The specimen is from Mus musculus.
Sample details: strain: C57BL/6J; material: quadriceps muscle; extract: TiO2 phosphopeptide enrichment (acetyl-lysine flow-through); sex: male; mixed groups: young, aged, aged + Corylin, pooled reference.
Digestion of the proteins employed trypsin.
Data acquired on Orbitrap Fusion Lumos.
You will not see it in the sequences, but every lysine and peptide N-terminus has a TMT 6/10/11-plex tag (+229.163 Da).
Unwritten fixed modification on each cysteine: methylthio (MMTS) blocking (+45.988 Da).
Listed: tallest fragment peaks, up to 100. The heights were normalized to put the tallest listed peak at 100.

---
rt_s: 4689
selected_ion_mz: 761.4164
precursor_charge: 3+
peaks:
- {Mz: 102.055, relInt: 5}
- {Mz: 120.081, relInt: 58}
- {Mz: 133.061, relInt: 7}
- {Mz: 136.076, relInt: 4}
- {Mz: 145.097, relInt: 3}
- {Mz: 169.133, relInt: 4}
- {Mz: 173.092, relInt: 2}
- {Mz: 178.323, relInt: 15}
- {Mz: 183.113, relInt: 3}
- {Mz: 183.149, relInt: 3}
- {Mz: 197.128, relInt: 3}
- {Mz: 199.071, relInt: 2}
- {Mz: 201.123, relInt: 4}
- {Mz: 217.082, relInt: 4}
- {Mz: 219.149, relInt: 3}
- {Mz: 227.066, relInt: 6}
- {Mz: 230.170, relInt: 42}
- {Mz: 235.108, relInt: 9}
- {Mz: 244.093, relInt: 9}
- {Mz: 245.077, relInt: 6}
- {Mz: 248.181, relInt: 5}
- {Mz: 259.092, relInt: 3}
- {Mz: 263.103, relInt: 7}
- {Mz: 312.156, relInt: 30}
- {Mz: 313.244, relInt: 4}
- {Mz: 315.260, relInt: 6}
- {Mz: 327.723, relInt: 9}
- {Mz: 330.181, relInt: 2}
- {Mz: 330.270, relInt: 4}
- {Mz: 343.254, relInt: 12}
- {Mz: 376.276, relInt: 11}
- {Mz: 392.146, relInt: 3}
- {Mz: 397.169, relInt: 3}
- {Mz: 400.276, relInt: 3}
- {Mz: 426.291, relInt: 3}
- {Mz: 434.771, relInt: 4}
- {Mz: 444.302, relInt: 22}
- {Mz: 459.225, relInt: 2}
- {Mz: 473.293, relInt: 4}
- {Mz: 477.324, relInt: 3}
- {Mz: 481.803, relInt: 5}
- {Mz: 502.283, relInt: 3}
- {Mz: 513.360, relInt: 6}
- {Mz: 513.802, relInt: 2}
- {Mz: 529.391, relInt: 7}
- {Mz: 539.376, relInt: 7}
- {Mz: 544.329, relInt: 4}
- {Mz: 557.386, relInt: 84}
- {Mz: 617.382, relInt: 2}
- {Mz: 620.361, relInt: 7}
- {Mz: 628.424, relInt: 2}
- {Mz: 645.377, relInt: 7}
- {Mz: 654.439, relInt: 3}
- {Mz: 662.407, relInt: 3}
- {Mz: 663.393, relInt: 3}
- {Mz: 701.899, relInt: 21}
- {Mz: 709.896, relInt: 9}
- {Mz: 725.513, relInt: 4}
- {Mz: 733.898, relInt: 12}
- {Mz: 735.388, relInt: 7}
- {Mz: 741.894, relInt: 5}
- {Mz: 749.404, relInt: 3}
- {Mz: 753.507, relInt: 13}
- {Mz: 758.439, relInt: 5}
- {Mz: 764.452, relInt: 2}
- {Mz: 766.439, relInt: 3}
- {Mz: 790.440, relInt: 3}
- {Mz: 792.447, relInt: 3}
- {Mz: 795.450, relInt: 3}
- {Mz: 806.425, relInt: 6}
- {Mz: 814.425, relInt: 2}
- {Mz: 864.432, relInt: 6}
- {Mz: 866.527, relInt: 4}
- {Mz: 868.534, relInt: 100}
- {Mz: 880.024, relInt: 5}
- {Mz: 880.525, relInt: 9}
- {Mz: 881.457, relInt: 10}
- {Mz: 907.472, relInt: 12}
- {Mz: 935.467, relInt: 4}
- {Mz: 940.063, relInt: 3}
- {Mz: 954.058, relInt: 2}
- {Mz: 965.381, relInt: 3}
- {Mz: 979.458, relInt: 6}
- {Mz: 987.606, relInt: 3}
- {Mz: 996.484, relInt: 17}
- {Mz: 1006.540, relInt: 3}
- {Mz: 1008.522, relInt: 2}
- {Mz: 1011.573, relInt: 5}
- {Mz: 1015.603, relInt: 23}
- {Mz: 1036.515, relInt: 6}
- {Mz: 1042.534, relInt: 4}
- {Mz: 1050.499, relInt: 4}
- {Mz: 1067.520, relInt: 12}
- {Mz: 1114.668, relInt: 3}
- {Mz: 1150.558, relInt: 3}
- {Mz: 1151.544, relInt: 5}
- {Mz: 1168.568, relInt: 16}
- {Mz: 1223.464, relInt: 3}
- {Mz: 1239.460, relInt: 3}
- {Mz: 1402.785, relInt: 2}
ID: ITLPVDFVTADKFDEN [very high]
Calculated mass: 2281.2248 Da | Cleavages seen: 13 of 15 | Source protein: Phosphoglycerate kinase 1 (Pgk1, P09411) | Precursor neutral mass: 2281.227 Da | Specificity: one end was not made by the enzyme
Peak annotations:
868.534: b6
557.386: b3
120.081: Imm-F
230.170: tag ion
312.156: int PVD
1015.603: b7
444.302: b2
996.484: y6
1168.568: y8
753.507: b5
343.254: b1
1067.520: y7
881.457: y5
235.108: int DF-CO
880.525: b12(2+) 13C
244.093: y2-H2O
539.376: b3-H2O
620.361: int DKF
133.061: y1
735.388: int DKFD
645.377: int TADK
263.103: int DF
529.391: a3
864.432: y5-NH3
315.260: a1
245.077: y2-NH3
979.458: y6-NH3
1151.544: y8-NH3
102.055: Imm-E
880.024: b12(2+)
201.123: int VT
544.329: int ADK
169.133: int PV-CO
1050.499: y7-NH3
473.293: int DK
725.513: a5
183.113: int VT-H2O
987.606: a7
749.404: int KFDE
392.146: int FDE
1114.668: b8
1150.558: y8-H2O
654.439: b4
197.128: int PV
145.097: int TA-CO
426.291: b2-H2O
459.225: int PVDF
173.092: int TA